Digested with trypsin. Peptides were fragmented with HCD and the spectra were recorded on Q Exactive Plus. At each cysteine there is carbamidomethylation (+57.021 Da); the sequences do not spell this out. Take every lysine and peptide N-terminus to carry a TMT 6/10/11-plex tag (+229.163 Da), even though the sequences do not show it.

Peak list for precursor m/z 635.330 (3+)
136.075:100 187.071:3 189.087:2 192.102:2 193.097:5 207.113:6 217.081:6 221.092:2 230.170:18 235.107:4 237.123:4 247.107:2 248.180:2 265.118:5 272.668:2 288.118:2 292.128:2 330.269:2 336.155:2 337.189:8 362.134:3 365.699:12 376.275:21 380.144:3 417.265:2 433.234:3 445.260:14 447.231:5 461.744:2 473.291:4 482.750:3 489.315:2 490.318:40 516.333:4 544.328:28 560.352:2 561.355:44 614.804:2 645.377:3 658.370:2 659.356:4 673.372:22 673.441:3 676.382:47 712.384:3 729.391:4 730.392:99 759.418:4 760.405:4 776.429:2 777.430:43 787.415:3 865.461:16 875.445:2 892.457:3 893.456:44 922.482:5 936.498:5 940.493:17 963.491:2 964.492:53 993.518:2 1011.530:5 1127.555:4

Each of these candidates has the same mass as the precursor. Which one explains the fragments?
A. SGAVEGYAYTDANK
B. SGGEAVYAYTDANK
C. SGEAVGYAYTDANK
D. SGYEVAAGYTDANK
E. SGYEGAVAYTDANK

A
Matching the b and y ions to the spectrum gives 14 for A, 11 for B, 12 for C, 8 for D and 10 for E.

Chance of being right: 0.99
Matched peaks:
136.075	immonium Y
730.392	b6
964.492	b8
676.382	y4
561.355	y3
893.456	b7
777.430	y5
490.318	y2
544.328	b4
673.372	b5
376.275	y1
230.170	tag ion
940.493	y6
865.461	a7
445.260	b3
217.081	internal TD
207.113	internal YA-CO
265.118	internal YT
1011.530	y7
922.482	y6-H2O
936.498	a8
193.097	internal GY-CO
237.123	internal YT-CO
235.107	internal YA
1127.555	b9
473.291	y2-NH3
659.356	y4-NH3
759.418	y5-H2O
516.333	a4
760.405	y5-NH3
645.377	a5
380.144	internal YTD
362.134	internal YTD-H2O
712.384	b6-H2O
187.071	internal EG
247.107	internal YT-H2O
221.092	internal GY
417.265	a3
658.370	y4-H2O
461.744	y6-H2O^2
993.518	y7-H2O
272.668	y3-NH3^2
288.118	internal TDA
189.087	internal TD-CO
875.445	b7-H2O
336.155	internal AYT
292.128	internal GYA